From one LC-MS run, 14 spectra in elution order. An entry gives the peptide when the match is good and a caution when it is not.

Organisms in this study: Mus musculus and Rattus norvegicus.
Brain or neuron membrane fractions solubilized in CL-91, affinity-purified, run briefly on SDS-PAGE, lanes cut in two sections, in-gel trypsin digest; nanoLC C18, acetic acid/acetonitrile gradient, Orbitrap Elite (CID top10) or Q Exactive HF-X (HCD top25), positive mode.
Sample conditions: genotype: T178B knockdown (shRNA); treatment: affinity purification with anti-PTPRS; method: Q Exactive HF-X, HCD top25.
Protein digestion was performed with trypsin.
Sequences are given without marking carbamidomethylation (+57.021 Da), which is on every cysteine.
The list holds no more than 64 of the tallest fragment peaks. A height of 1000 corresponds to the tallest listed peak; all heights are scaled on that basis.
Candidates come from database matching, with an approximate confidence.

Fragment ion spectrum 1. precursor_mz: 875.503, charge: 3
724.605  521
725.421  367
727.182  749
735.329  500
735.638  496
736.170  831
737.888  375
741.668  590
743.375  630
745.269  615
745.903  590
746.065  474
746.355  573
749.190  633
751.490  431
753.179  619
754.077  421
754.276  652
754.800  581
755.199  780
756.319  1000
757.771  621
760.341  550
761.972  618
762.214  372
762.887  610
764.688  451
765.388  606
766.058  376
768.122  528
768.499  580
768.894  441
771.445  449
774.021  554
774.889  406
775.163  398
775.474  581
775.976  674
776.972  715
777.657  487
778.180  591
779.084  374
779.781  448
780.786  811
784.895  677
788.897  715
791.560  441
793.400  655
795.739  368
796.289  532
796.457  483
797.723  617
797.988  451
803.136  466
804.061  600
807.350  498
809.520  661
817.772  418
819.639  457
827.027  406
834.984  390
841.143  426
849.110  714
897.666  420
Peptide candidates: no reliable match

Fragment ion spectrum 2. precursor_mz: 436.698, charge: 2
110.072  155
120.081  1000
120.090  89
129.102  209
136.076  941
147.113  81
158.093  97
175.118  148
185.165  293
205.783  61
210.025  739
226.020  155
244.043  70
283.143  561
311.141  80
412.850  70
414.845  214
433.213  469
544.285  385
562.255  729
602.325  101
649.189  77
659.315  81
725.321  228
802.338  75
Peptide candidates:
  FYESGNR, probable, 85%
  anything else, unlikely, 15%
Bond coverage: 4 of 6 | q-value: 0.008 | Residues the ladder does not order: S4-N6
Interpreted peaks: 120.081 [imm. F], 136.076 [imm. Y], 562.255 [y5], 283.143 [a2], 433.213 [y4], 725.321 [y6], 175.118 [y1], 158.093 [y1-17], 311.141 [b2]

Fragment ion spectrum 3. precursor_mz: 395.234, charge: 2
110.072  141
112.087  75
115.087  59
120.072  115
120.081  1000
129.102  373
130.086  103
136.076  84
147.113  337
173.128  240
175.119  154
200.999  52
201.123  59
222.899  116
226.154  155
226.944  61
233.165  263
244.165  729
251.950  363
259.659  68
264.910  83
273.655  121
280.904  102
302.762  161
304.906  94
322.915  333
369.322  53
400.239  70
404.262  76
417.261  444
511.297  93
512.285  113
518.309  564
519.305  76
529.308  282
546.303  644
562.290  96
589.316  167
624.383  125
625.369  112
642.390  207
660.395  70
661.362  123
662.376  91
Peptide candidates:
  KVGFNPK, possible, 50%
  anything else, possible, 50%
Interpreted peaks: 120.081 [imm. F], 244.165 [y2], 546.303 [b5], 518.309 [a5], 129.102 [y1-18], 147.113 [y1], 226.154 [y2-18], 661.362 [y6], 273.655 [b5^2+], 130.086 [y1-17], 562.290 [y5]

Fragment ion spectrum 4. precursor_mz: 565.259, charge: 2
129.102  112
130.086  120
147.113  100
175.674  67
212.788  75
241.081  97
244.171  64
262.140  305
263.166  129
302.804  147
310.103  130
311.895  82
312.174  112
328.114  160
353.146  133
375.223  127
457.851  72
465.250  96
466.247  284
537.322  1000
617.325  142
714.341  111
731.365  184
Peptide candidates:
  [-17.0265]-QESANNQIDK, confident, 99%
Bond coverage: 7 of 9 | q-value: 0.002 | Residues the ladder does not order: Q1-E2, N6-Q7
Interpreted peaks: 262.140 [y2], 731.365 [y6], 328.114 [b3], 617.325 [y5], 310.103 [b3-18], 375.223 [y3], 130.086 [y1-17], 129.102 [y1-18], 714.341 [y6-17], 147.113 [y1], 241.081 [b2]

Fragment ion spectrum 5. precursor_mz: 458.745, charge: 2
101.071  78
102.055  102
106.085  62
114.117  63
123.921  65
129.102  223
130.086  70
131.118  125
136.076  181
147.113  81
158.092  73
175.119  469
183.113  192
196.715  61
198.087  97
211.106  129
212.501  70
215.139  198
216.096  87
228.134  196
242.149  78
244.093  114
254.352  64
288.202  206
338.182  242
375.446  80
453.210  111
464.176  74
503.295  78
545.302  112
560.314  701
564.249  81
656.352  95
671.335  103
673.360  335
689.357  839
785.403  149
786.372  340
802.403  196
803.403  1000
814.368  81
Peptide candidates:
  INEGNTLR, confident, 98%
Bond coverage: 6 of 7 | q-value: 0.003 | Species: Rattus norvegicus | Residues the ladder does not order: N5-T6
Interpreted peaks: 803.403 [y7], 689.357 [y6], 560.314 [y5], 175.119 [y1], 786.372 [y7-17], 288.202 [y2], 215.139 [TL internal], 228.134 [b2], 211.106 [b2-17], 244.093 [NE internal], 102.055 [imm. E], 198.087 [NT-18 internal], 216.096 [NT internal], 503.295 [y4], 158.092 [y1-17]

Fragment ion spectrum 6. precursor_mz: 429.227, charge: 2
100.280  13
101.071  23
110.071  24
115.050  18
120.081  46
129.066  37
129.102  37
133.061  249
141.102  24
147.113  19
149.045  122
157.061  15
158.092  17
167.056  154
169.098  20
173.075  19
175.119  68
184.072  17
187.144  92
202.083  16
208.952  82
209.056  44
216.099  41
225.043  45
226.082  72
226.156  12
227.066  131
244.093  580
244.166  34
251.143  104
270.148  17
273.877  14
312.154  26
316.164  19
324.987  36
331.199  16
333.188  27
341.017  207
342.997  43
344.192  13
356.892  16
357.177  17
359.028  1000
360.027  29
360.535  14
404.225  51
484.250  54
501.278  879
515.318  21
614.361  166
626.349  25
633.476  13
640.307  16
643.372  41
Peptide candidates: not identified

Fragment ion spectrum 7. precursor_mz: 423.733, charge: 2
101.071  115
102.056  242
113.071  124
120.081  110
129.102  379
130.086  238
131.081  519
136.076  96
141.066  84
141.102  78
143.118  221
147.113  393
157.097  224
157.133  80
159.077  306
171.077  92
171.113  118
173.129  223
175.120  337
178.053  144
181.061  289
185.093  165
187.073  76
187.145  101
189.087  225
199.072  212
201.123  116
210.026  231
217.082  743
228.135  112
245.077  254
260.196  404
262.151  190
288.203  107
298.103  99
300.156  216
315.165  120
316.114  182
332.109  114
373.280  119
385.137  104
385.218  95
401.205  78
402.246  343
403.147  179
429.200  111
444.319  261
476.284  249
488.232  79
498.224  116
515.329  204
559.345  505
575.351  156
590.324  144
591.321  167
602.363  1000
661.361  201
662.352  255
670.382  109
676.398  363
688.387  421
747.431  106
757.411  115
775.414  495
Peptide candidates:
  GTEDALLK, confident, 99%
Bond coverage: 6 of 7 | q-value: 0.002 | Species: Mus musculus | Residues the ladder does not order: G1-T2
Interpreted peaks: 131.081 [a2], 559.345 [y5], 688.387 [y6], 260.196 [y2], 147.113 [y1], 129.102 [y1-18], 159.077 [b2], 444.319 [y4], 102.056 [imm. E], 130.086 [y1-17], 300.156 [DAL internal], 316.114 [EDA internal], 403.147 [b4], 373.280 [y3], 429.200 [EDAL internal], 670.382 [y6-18], 385.137 [b4-18], 298.103 [EDA-18 internal], 141.066 [b2-18]

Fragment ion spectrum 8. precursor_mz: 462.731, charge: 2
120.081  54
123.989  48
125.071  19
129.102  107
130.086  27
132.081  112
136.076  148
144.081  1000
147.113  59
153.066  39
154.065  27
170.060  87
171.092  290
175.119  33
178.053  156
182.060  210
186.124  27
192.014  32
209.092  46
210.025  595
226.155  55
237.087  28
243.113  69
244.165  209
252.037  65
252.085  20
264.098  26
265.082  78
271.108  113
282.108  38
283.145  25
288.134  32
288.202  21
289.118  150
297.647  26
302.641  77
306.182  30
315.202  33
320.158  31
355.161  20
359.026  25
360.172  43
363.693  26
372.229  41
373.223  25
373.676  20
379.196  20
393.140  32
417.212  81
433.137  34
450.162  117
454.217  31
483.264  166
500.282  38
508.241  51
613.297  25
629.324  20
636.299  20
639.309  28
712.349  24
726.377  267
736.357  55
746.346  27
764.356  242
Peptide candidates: none found

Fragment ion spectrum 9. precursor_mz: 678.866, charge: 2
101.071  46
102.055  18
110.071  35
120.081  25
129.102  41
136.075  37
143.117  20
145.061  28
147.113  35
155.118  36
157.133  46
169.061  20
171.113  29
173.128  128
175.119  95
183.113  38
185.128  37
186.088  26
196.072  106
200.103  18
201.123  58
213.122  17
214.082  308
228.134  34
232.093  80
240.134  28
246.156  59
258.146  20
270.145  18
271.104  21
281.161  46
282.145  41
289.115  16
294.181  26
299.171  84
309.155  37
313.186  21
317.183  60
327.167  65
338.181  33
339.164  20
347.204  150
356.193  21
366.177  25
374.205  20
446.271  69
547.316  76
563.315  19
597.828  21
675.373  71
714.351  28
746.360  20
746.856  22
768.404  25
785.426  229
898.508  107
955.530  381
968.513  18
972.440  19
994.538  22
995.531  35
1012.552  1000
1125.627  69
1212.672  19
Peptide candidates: unidentified

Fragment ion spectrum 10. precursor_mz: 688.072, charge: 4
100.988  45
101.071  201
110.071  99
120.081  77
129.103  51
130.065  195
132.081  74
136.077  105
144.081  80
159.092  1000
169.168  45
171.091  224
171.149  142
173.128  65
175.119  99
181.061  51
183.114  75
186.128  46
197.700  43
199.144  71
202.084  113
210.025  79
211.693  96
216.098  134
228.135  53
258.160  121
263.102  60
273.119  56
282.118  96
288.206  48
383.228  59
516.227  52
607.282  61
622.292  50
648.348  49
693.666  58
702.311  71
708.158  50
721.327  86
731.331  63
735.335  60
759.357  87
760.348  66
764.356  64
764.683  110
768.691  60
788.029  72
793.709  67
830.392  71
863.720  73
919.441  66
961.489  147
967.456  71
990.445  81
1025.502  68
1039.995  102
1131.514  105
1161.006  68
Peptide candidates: unidentified

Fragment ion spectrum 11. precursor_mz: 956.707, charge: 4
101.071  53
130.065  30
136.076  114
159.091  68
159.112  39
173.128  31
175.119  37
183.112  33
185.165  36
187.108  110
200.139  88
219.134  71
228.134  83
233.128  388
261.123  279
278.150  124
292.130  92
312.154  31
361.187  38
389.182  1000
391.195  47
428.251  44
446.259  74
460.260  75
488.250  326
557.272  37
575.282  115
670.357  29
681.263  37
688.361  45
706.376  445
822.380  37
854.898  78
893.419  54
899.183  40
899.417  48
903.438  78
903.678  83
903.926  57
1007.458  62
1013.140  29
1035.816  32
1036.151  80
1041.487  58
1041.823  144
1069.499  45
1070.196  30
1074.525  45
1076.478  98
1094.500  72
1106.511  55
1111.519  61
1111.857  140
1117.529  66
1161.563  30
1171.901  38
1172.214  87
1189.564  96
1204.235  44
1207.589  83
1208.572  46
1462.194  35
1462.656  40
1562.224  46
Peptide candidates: unassigned

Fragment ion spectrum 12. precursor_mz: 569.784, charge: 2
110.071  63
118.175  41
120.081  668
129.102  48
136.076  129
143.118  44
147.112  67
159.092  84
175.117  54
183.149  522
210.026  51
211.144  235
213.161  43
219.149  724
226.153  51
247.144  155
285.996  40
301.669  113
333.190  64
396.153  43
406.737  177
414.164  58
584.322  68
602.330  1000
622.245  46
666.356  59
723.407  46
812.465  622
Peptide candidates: unidentified

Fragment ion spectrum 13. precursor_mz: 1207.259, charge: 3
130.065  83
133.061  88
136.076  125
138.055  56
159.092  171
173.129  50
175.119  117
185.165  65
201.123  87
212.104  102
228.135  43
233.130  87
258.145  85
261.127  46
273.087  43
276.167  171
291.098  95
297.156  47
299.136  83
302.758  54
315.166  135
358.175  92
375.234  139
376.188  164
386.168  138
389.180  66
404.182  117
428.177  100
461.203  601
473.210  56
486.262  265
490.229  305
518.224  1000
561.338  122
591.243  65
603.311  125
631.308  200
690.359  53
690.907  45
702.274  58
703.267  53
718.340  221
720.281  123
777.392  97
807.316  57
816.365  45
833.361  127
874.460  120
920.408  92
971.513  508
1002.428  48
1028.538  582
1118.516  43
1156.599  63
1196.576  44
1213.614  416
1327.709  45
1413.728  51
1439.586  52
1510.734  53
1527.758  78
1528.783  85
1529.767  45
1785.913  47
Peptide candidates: unassigned

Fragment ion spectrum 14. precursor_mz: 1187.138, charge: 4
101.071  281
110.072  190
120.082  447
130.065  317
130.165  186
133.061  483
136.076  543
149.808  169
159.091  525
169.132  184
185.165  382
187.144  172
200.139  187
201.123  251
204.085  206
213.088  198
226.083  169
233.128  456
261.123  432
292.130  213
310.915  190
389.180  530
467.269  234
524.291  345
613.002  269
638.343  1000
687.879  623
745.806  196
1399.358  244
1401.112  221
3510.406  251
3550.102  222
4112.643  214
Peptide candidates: no reliable match